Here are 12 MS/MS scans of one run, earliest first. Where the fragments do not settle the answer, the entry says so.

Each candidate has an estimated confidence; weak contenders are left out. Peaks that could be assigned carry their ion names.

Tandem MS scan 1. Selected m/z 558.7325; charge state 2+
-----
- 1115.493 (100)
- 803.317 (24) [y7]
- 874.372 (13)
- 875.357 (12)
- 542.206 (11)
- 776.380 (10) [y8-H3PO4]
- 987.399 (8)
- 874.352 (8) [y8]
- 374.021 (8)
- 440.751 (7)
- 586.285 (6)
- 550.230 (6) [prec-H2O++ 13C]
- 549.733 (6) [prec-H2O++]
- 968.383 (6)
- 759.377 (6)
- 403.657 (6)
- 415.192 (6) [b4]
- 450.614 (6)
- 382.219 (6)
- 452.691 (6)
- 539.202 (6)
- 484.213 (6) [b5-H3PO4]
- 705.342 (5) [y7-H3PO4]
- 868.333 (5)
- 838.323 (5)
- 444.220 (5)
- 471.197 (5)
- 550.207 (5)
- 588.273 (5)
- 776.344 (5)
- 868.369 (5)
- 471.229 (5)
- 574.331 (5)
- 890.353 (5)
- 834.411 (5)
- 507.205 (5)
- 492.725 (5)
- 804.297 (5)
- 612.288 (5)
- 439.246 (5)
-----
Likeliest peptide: NQATS[+79.9663]ATSEK
Estimated confidence: tentative
Other possibilities: NQATSATS[+79.9663]EK [speculative]; NQATSAT[+79.9663]SEK [speculative]; NQAT[+79.9663]SATSEK [speculative]
These differ only in where the modification sits.

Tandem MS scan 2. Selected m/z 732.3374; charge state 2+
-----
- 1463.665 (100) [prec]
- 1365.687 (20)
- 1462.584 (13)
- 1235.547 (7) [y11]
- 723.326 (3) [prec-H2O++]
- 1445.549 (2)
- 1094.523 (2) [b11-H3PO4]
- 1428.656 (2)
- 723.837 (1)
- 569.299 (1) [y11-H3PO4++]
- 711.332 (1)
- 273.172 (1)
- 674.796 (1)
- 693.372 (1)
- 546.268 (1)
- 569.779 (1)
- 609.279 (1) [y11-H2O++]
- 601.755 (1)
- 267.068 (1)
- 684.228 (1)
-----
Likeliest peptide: VEPSSQSPGRS[+79.9663]PR
Estimated confidence: speculative
Other possibilities: VEPSSQS[+79.9663]PGRSPR [speculative]
These differ only in where the modification sits.

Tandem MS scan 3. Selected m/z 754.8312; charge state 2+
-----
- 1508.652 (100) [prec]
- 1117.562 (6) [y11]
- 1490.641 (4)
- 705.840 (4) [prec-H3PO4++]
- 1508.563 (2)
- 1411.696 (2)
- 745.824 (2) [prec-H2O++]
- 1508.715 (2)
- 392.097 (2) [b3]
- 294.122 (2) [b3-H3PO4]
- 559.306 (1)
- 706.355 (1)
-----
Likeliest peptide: SHS[+79.9663]PSASQSGSQLR
Estimated confidence: tentative
Other possibilities: S[+79.9663]HSPSASQSGSQLR [speculative]
These differ only in where the modification sits.

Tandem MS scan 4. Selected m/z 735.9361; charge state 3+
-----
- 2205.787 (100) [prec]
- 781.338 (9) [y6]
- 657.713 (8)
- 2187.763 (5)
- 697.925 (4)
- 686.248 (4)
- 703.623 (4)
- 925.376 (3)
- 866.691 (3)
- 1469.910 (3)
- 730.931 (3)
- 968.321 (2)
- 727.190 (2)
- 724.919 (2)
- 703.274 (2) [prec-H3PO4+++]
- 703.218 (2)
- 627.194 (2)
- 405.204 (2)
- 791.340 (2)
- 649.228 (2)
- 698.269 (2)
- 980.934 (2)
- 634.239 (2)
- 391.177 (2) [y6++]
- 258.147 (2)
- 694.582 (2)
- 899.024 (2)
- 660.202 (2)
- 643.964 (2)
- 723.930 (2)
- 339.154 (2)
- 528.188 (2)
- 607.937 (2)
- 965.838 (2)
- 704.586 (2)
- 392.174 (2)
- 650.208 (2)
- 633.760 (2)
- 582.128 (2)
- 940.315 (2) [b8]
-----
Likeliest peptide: DGSSNHVY[+79.9663]NY[+79.9663]QPC[+57.0215]DHPR
Estimated confidence: speculative
Other possibilities: DGSS[+79.9663]NHVYNY[+79.9663]QPC[+57.0215]DHPR [speculative]; DGS[+79.9663]SNHVYNY[+79.9663]QPC[+57.0215]DHPR [speculative]
These differ only in where the modification sits.

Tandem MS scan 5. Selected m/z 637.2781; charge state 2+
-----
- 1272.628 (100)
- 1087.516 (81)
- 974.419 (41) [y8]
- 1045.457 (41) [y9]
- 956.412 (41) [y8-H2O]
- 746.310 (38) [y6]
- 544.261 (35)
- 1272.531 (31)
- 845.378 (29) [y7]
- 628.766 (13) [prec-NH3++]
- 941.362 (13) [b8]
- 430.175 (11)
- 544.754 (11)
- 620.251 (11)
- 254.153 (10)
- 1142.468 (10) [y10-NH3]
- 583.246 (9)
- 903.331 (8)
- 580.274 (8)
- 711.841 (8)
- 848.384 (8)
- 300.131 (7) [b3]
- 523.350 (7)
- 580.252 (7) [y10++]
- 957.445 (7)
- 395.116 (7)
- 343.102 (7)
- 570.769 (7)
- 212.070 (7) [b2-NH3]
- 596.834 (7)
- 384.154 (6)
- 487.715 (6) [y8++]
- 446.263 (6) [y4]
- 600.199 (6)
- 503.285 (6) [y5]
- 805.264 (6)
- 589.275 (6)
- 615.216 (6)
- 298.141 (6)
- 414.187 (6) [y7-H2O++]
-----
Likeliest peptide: NNAEVY[+79.9663]GIADK
Estimated confidence: firm

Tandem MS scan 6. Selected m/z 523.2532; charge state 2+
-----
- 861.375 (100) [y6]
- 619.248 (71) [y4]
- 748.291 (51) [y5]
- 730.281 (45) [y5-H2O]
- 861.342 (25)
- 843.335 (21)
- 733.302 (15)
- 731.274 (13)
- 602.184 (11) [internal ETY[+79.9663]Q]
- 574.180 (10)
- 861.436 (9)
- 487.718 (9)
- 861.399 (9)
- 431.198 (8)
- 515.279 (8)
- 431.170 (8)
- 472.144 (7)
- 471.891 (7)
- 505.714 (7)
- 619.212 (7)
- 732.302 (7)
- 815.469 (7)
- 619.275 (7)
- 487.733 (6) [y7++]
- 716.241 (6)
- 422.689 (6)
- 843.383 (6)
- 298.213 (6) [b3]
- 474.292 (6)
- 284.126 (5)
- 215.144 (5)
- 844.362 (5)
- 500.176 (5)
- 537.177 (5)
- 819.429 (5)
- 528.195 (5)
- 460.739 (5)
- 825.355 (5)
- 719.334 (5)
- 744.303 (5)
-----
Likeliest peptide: ALIETY[+79.9663]QK
Estimated confidence: good

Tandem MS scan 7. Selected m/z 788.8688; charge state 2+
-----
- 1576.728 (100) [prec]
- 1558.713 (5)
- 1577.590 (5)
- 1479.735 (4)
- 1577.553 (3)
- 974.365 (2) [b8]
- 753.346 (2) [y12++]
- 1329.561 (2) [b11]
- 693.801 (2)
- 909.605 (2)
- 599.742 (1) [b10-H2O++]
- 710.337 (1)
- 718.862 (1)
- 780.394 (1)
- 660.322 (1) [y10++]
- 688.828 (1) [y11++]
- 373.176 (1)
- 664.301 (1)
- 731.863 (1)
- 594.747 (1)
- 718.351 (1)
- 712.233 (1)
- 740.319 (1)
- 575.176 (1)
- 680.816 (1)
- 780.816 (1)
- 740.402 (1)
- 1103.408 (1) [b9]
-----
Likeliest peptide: AEGTTY[+79.9663]RDELLTK
Estimated confidence: good

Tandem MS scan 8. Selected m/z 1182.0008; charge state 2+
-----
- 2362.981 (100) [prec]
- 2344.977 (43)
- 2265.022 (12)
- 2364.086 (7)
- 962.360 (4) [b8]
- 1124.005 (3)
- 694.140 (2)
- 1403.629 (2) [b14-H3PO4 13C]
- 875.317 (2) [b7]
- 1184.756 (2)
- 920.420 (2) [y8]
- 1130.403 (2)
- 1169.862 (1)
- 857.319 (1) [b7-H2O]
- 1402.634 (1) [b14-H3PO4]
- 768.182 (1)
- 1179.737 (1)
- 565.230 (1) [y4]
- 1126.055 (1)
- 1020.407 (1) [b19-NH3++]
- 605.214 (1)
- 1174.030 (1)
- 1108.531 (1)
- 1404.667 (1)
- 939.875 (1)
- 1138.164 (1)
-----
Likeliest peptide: EQS[+79.9663]HAEISPPAESGQAVEEC[+57.0215]K
Estimated confidence: good

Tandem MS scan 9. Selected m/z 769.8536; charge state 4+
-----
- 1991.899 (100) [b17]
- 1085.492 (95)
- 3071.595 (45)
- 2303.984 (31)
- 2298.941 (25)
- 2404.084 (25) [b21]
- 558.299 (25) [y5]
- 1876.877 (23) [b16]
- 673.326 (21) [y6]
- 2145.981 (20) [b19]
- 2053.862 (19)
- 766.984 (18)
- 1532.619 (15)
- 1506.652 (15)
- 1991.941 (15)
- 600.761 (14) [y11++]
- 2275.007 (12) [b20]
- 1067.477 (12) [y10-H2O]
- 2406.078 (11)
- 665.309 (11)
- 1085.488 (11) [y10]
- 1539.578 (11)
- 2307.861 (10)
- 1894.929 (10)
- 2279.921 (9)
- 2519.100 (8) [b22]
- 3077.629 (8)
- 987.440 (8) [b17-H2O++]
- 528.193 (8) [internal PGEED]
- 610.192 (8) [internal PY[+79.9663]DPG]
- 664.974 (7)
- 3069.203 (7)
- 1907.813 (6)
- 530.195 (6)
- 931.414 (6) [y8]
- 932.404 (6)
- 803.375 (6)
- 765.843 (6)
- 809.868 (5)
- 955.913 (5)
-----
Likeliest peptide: VLVHRPHGPELDADPY[+79.9663]DPGEEDPAQSR
Estimated confidence: tentative

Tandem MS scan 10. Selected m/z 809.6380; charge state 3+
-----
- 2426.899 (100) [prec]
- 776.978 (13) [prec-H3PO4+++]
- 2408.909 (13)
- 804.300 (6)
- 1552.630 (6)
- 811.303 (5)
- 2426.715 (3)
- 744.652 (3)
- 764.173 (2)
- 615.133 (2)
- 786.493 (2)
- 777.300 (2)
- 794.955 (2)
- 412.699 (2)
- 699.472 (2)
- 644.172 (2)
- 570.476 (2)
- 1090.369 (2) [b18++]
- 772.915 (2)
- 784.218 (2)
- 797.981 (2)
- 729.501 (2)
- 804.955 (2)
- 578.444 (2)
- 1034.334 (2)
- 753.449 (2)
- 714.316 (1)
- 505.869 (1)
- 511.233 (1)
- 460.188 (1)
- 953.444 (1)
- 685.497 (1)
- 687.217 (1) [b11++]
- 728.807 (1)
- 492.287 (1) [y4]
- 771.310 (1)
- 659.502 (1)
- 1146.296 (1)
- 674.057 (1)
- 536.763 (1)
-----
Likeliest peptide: EDDRS[+79.9663]QHSS[+79.9663]GNGNDFEMITK
Estimated confidence: speculative
Other possibilities: EDDRS[+79.9663]QHS[+79.9663]SGNGNDFEMITK [speculative]; EDDRSQHS[+79.9663]S[+79.9663]GNGNDFEMITK [speculative]
These differ only in where the modification sits.

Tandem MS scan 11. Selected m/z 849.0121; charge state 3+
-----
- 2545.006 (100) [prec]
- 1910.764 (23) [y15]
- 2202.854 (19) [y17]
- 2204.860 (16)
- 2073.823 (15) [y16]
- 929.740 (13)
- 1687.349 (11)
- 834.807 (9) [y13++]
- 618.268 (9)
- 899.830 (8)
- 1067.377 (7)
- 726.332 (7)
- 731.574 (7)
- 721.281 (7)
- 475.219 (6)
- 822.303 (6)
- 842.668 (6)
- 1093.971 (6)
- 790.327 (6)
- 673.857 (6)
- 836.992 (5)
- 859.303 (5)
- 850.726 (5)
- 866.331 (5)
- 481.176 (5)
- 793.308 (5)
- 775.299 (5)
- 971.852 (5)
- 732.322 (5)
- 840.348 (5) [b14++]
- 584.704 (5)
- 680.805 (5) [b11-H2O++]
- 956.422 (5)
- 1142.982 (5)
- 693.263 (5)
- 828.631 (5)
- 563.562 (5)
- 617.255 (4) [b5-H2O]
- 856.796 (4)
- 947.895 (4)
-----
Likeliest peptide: ENVEYIEREESDGEY[+79.9663]DEFGR
Estimated confidence: fair
Other possibilities: ENVEYIEREES[+79.9663]DGEYDEFGR [speculative]
These differ only in where the modification sits.

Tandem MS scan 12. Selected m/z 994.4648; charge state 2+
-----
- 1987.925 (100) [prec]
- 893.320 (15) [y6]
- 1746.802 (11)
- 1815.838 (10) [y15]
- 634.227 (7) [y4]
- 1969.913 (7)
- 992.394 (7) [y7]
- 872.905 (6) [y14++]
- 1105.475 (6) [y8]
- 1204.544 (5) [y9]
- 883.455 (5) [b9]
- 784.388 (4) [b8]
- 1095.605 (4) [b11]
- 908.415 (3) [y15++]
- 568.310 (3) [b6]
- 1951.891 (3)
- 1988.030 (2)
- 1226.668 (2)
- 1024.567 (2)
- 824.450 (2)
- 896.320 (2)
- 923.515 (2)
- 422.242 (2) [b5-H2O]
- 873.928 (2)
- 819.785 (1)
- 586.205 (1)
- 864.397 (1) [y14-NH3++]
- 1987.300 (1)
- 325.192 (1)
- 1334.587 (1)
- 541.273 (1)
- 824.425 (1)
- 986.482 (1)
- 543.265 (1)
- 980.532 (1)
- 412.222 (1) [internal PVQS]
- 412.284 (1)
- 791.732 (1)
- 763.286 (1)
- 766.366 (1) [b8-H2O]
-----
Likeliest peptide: ATAPVQSEVLVMQSEY[+79.9663]R
Estimated confidence: good

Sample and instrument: Organism(s): Homo sapiens. Proteins were subjected to digestion with trypsin.